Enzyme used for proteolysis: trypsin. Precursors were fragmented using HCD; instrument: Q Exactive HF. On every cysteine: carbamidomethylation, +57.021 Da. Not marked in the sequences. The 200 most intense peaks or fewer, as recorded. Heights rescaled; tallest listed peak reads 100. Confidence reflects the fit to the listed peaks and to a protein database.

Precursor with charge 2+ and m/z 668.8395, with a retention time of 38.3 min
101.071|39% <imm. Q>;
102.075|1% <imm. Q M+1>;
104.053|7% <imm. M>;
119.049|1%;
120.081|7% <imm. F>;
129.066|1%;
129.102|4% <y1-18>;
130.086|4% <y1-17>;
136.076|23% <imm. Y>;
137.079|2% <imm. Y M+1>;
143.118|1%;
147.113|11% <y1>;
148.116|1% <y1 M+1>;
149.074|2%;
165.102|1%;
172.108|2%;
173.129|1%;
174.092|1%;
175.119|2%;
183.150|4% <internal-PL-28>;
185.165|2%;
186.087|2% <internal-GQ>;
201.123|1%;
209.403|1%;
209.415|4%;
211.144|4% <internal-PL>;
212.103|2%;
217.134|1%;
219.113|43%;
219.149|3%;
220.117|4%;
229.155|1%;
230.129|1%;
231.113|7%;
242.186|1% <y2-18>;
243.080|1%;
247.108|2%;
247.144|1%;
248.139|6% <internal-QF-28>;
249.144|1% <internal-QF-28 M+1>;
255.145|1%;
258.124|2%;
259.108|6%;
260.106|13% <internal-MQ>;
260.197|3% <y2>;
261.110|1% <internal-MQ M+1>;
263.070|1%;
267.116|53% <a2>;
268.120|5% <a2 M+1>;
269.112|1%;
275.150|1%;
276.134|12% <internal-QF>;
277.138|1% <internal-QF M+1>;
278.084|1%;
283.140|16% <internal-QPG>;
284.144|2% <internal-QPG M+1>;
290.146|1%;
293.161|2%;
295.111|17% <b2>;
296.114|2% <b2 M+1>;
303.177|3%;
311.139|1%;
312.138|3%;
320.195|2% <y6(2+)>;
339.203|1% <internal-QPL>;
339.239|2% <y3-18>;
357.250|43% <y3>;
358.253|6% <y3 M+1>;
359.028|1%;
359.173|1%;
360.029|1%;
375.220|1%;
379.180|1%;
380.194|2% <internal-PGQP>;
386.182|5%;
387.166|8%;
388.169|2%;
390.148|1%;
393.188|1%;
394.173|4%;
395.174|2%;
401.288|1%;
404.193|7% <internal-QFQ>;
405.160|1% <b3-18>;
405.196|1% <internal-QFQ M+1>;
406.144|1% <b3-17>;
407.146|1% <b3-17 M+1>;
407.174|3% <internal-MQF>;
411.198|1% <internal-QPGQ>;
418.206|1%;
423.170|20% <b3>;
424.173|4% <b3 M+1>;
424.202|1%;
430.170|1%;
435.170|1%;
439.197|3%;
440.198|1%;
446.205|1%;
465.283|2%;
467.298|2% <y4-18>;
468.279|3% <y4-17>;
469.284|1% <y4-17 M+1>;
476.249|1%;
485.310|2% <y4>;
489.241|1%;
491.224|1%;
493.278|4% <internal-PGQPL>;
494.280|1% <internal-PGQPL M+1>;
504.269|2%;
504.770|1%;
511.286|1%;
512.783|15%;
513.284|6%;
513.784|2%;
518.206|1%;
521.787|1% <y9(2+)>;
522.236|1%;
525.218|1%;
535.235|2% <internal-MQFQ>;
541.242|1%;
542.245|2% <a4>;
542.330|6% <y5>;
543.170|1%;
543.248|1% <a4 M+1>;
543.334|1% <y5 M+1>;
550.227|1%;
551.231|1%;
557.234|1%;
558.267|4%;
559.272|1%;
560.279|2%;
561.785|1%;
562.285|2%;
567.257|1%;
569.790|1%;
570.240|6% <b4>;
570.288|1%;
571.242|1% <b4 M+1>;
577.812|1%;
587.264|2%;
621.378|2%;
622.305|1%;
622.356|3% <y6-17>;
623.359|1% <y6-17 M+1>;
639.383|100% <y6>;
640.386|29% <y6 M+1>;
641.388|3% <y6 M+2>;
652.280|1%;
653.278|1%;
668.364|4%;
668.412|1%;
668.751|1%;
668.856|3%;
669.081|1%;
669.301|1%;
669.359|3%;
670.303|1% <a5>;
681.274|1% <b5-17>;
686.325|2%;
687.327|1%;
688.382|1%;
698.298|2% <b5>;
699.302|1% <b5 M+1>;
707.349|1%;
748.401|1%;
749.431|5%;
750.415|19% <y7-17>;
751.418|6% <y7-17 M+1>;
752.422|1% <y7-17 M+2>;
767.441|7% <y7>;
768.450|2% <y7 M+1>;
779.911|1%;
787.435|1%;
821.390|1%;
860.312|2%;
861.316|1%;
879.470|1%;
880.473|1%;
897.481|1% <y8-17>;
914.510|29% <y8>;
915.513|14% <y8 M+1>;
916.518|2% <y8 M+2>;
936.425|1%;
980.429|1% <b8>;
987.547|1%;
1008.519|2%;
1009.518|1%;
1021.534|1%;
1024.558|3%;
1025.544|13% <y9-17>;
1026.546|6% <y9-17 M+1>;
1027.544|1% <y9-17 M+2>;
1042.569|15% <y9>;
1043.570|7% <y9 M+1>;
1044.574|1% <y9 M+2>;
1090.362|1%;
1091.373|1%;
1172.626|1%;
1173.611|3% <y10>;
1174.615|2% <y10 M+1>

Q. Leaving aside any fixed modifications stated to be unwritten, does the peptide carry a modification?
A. No, nothing to report.

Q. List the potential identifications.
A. YMQFQPGQPLK (99%)

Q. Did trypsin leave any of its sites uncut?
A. No missed cleavages.

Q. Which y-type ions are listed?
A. y1, y2, y3, y4, y5, y6, y7, y8, y9 and y10.